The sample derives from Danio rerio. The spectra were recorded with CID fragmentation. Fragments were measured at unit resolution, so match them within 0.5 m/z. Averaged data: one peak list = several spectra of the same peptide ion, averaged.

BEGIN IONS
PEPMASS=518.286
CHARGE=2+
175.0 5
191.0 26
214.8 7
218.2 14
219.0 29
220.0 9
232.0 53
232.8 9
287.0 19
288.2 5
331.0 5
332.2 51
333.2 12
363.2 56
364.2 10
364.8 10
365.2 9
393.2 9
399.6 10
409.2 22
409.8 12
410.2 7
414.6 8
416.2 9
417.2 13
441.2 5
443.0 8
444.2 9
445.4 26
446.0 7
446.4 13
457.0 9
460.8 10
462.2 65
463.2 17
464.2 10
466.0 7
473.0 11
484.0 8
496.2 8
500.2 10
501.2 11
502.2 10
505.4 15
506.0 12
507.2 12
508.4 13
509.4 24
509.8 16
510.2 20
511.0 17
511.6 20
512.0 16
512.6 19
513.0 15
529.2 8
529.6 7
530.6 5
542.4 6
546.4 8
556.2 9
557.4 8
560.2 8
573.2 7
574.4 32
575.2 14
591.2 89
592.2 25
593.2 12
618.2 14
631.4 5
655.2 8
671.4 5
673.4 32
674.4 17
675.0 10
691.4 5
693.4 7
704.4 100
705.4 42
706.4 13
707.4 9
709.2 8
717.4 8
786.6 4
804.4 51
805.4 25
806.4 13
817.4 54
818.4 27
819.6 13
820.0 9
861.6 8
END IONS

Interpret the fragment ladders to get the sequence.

In neutral form, the 2+ precursor at m/z 518.286 has a mass of 1034.557 Da.

y ladder, read from the C-terminal end, beginning with water plus a proton (19.018):
y1 175.0: +156.0 = R
y3 363.2: +188.2 = a gap that fits G + M, or S + T (order open)
y4 462.2: +99.0 = V
y5 591.2: +129.0 = E
y6 704.4: +113.2 = L/I
y7 817.4: +113.0 = L/I
Delta mass, final y ion to intact peptide (MH+): 218.2 = a gap that fits A + F, or A + M(+15.99), or C + D, or M + S (order open)

We read the b series from the N-terminus, starting from a proton (1.007):
b2 219.0: +218.0 = a gap that fits A + F, or A + M(+15.99), or C + D, or M + S (order open)
b3 332.2: +113.2 = L/I
b5 574.4: +242.2 = a gap that fits E + L/I, or K/Q + N (order open)
b6 673.4: +99.0 = V
b7 804.4: +131.0 = M
Delta mass, final b ion to full peptide (MH+ minus water): 213.2 = a gap that fits G + R, or N + V (order open)

The complement of y 175.0 lies 57.2 from b 804.4: G

Result: (218.0 Da)LLEVMGR, incomplete where a mass is shown. L = Leu or Ile.

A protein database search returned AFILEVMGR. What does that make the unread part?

AF weighs 218.106, for the gap of 218.0.
The peptide's calculated mass is 1034.558 Da.

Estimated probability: 99%
Fragment matches:
ion	m/z
y6	704.4
y5	591.2
y4	462.2
y3	363.2
y7	817.4
y2 or y4(2+)	232.0
b7	804.4
b3	332.2
y6 iso1	705.4
b6	673.4
b5	574.4
b2	219.0
y7 iso1	818.4
y5 iso1	592.2
b7 iso1	805.4
precursor-18(2+)	509.4
y7(2+)	409.2
y4 iso1	463.2
b6 iso1	674.4
y3 iso1	364.2
a5	546.4
y5-18	573.2
y1	175.0